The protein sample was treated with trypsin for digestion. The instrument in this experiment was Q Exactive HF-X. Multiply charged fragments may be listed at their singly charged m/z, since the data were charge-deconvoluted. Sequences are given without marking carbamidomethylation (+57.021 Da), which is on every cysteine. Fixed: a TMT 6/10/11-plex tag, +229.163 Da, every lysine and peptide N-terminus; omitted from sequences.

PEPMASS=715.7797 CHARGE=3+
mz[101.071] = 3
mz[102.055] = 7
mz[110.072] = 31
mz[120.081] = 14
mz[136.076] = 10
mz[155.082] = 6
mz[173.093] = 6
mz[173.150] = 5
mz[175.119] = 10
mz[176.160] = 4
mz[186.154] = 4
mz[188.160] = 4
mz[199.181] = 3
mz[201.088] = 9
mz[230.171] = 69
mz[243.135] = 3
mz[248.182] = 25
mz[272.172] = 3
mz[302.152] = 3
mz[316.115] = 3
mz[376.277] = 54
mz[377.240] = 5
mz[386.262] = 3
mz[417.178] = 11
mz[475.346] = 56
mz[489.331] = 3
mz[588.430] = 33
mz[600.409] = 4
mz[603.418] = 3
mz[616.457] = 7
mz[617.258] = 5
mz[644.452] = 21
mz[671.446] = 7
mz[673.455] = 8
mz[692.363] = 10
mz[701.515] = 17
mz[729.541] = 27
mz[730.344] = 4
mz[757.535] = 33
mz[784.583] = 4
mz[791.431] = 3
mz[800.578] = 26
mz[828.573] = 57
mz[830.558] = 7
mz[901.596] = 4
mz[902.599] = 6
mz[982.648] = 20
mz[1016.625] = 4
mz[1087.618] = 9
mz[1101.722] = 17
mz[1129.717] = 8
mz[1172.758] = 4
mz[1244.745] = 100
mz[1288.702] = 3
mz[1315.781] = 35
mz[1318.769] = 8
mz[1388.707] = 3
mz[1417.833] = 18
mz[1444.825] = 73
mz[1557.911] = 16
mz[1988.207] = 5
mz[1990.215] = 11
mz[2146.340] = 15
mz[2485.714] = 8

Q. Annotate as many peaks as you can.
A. imm. E = 102.06; imm. F = 120.08; int(PG) = 155.08; int(AE-CO) = 173.09; int(AE) = 201.09; cleaved tag = 230.17; int(EL) = 243.14; int(PGF) = 302.15; int(DAE) = 316.12; y1 = 376.28; int(PGFD) = 417.18; y2 = 475.35; y3 = 588.43; a2 = 616.46; int(PGFDAE) = 617.26; b2 = 644.45; y4 = 701.52; a3 = 729.54; b3 = 757.54; a4 = 800.58; b4 = 828.57; y5 = 830.56; y6 = 901.60; b6 = 982.65; y7 = 1016.63; a7 = 1101.72; b7 = 1129.72; b8 = 1244.75; b9 = 1315.78; b10 = 1444.83; b11 = 1557.91

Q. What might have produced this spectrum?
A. GKLAPGFDAELIVK
Confidence: 99%